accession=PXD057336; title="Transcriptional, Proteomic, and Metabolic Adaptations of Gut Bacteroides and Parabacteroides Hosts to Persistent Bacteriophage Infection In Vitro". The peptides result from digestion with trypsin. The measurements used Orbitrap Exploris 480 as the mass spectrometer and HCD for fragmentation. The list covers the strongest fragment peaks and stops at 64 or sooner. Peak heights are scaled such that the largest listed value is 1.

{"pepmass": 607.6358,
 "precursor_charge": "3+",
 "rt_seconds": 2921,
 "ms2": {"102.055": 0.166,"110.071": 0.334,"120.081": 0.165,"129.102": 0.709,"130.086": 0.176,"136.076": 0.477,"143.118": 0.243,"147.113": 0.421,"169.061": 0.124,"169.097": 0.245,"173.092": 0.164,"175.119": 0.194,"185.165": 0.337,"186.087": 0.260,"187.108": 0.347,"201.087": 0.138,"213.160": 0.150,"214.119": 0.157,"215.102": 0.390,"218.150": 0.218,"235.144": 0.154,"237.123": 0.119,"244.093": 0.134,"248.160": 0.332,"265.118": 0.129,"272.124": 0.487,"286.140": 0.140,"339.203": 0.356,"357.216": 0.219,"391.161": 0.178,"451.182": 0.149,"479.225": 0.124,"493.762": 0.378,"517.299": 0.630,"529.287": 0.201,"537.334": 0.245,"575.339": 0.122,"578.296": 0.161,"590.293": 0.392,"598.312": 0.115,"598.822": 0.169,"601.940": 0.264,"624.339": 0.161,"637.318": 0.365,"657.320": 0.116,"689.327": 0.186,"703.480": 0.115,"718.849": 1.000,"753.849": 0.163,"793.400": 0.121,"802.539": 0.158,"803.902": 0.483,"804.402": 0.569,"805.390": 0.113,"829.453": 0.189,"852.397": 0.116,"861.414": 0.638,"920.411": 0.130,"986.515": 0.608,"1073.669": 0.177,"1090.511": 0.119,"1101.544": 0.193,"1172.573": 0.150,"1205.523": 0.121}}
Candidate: VDGIYTADPEKDPTATK (very high)
Modified residues: none; Calculated monoisotopic mass: 1819.8840 Da; Precursor error: +0.9 ppm; Matched intensity: 56%; Bond coverage: 11 of 16; Order not fixed by the main ion series: P9-D12, P13-A15
Fragment ions:
m/z 102.055: imm E
m/z 129.102: y1-H2O
m/z 130.086: y1-NH3
m/z 136.076: imm Y
m/z 147.113: y1
m/z 173.092: int(TA)
m/z 187.108: a2
m/z 215.102: b2
m/z 237.123: int(YT-CO)
m/z 248.160: y2
m/z 265.118: int(YT)
m/z 272.124: b3
m/z 286.140: int(DGI)
m/z 451.182: int(YTAD)
m/z 493.762: y9^2
m/z 517.299: y5
m/z 637.318: y12^2
m/z 718.849: y13^2
m/z 803.902: y15^2
m/z 804.402: y15^2+i
m/z 861.414: y16^2
m/z 986.515: y9
m/z 1101.544: y10
m/z 1172.573: y11